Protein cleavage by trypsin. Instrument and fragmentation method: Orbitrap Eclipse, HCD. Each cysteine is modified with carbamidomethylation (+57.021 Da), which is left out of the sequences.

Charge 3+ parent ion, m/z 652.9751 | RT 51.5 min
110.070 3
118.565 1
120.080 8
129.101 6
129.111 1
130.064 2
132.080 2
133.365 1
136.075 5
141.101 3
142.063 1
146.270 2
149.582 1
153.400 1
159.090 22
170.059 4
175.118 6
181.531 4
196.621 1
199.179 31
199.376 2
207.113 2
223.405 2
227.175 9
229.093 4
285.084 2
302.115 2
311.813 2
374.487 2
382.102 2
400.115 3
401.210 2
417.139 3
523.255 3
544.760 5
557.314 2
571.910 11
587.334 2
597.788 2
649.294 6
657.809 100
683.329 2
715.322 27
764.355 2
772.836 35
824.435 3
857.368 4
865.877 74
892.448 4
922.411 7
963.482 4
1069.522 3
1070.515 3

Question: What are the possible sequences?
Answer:
#1 LLWDDPECEIERPER (confident, 99%)

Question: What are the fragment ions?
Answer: 159.090 -> immonium W, 175.118 -> y1, 199.179 -> a2, 227.175 -> b2, 302.115 -> internal-WD, 401.210 -> y3, 417.139 -> internal-WDD, 544.760 -> y8^2, 557.314 -> y4, 649.294 -> y10-17^2, 657.809 -> y10^2, 715.322 -> y11^2, 772.836 -> y12^2, 857.368 -> y13-17^2, 865.877 -> y13^2, 922.411 -> y14^2, 1070.515 -> y8-18

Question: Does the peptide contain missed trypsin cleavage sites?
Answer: Count: 0.

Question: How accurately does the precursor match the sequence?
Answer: Calculation gives m/z 652.9755, hence an error of -0.6 ppm.

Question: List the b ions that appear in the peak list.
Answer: b2.